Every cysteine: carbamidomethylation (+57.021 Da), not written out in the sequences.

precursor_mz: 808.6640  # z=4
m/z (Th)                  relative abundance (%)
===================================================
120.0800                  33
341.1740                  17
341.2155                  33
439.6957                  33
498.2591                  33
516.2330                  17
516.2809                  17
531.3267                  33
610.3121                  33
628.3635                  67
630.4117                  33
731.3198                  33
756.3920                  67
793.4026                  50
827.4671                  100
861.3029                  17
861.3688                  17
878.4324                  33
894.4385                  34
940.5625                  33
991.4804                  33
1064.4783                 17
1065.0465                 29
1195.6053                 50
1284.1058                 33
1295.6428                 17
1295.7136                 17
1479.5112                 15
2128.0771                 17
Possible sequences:
1. QKTDGNSFLINLIDSPGHVDFSSEVTAALR (0.90)
PTMs: none | Elemental formula: C141H223N39O48 | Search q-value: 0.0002 | Observed mass: 3230.627 Da
Interpreted peaks: 793.4026 [y15^2], 1195.6053 [y11], 894.4385 [y17^2], 120.0800 [b2-H2O^2], 439.6957 [b8^2], 531.3267 [y5], 731.3198 [b7], 991.4804 [b9], 861.3688 [b8-NH3], 2128.0771 [y20]

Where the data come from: Recorded for this sample: organism: Schwanniomyces etchellsii; strain: CECT 11406; material: yeast cells. For digestion, trypsin was used. These spectra were measured on TripleTOF 6600+.